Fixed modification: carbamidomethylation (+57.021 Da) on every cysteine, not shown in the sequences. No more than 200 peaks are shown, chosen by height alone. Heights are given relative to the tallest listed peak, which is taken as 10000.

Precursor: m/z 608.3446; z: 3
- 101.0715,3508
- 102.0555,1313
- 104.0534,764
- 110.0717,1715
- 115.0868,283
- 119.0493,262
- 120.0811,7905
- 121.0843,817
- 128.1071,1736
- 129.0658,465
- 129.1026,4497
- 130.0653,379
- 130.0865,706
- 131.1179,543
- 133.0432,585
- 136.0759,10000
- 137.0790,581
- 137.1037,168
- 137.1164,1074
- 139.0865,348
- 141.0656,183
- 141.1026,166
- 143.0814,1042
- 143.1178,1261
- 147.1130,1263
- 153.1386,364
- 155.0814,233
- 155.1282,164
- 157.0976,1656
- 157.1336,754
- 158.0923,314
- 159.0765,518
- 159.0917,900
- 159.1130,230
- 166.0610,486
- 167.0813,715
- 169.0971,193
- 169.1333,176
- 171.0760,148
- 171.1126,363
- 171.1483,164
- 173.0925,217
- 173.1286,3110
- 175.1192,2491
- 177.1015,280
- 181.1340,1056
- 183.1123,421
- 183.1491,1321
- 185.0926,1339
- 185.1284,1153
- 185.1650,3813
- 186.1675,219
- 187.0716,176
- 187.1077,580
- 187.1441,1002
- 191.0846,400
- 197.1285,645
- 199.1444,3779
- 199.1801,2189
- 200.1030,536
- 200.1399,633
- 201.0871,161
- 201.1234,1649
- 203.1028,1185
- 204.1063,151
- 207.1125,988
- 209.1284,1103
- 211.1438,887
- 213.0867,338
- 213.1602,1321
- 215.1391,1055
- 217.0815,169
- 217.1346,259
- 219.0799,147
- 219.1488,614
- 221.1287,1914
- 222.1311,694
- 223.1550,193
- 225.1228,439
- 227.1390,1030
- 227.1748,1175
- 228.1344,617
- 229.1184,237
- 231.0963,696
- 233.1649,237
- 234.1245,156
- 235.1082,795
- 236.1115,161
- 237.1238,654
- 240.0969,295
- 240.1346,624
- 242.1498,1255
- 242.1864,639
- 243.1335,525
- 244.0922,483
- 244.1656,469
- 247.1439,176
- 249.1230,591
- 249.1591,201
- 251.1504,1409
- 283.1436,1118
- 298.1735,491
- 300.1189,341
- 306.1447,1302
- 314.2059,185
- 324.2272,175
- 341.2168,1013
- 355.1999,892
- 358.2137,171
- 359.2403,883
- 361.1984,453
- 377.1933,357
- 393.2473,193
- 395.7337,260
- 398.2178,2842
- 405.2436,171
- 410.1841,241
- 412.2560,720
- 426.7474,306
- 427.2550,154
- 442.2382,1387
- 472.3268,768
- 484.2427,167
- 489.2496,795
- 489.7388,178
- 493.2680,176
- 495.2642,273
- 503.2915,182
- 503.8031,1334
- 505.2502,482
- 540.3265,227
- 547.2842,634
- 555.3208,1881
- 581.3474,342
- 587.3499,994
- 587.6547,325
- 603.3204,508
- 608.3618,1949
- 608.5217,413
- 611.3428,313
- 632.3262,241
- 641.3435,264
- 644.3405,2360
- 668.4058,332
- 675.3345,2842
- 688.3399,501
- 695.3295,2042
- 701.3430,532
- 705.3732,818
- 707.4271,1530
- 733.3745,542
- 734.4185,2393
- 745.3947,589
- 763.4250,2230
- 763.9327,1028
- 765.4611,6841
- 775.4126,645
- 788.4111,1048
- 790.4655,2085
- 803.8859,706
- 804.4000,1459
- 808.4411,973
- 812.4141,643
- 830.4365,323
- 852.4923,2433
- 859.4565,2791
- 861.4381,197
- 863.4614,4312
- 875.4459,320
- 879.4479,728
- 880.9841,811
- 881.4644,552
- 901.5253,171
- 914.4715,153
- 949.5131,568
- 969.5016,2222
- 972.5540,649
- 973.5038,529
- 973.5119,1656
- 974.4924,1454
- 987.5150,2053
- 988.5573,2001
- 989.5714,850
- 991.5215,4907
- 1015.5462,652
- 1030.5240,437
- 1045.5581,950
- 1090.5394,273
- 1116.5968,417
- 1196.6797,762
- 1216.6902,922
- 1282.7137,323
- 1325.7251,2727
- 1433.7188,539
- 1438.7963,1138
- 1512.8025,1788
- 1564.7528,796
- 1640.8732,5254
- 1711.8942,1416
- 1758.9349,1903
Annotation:
102.0555: Imm-E
110.0717: Imm-H
120.0811: Imm-F
121.0843: Imm-F isotope
136.0759: Imm-Y
137.0790: Imm-Y isotope
137.1164: y(1)-18
155.1282: y(1)
223.1550: a(2)
251.1504: b(2)
298.1735: internal SPI
314.2059: internal LVT
324.2272: internal PII
355.1999: y(3)
358.2137: internal FPL
395.7337: b(7)-18^2
398.2178: b(3)
426.7474: y(8)^2
442.2382: y(4)
495.2642: b(4)
555.3208: y(5)
611.3428: internal PIISAE
668.4058: y(6)
707.4271: b(6)
765.4611: y(7)
790.4655: b(7)-18
852.4923: y(8)
1015.5462: y(9)
1116.5968: y(10)
Best match: IHFPLVTYSPIISAEK(+8)
Estimated probability: 0.99
Formula: C81[13C]6H135N17[15N]2O23; Calculated monoisotopic mass: 1822.0120 Da; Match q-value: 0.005; Precursor neutral mass: 1822.012 Da; Order taken from the database: I1-H2, L5-V6, A14-E15

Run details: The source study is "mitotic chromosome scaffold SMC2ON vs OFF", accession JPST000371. Organism of origin: Gallus gallus. Sample conditions: material: mitotic chromosome scaffold; silac mix: SMC2 on versus SMC2 off. Proteins were proteolysed with trypsin. Recorded on LTQ Orbitrap Velos.